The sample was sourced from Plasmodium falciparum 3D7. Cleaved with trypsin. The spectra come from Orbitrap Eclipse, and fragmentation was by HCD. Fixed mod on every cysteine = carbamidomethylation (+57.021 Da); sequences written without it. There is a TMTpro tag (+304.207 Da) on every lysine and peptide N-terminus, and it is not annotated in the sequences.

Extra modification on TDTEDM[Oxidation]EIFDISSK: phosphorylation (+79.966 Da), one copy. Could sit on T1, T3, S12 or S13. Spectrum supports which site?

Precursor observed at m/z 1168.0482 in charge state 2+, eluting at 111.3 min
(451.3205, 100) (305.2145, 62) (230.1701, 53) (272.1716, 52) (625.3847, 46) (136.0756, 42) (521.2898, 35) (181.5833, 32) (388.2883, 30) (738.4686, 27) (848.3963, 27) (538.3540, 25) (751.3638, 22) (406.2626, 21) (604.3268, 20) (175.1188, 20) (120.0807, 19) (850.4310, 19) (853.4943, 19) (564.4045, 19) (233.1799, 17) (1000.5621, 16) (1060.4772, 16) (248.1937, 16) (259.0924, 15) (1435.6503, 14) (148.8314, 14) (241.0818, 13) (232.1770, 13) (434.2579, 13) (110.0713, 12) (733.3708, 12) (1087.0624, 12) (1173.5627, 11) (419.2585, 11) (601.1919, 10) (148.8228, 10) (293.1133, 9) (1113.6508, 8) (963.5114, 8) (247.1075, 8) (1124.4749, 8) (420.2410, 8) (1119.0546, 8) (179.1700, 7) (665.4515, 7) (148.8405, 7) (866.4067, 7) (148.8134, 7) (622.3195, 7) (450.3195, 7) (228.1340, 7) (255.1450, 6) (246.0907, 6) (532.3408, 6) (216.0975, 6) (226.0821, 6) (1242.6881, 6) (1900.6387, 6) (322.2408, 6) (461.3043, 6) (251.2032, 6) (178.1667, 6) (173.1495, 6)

Site: T3. Peptide: TDT[Phospho]EDM[Oxidation]EIFDISSK. Placement on T3 fits b1 at 406.2626 and b2 at 521.2898; placement on T1 does not. Localization to T3 is in line with y3 at 625.3847, y4 at 738.4686 and y5 at 853.4943; localization to S12 is not. Compatible with y2 at 538.3540, y3 at 625.3847 and y4 at 738.4686: T3. Not compatible: S13.

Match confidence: 99%
Fragment assignments:
451.3205  y1
305.2145  cleaved tag
625.3847  y3
521.2898  b2
738.4686  y4
848.3963  b5-H3PO4
538.3540  y2
406.2626  b1
604.3268  b3-H3PO4
120.0807  Imm-F
853.4943  y5
1000.5621  y6
733.3708  b4-H3PO4
1113.6508  y7
1124.4749  b7-H3PO4
1119.0546  prec-H3PO4^2
1242.6881  y8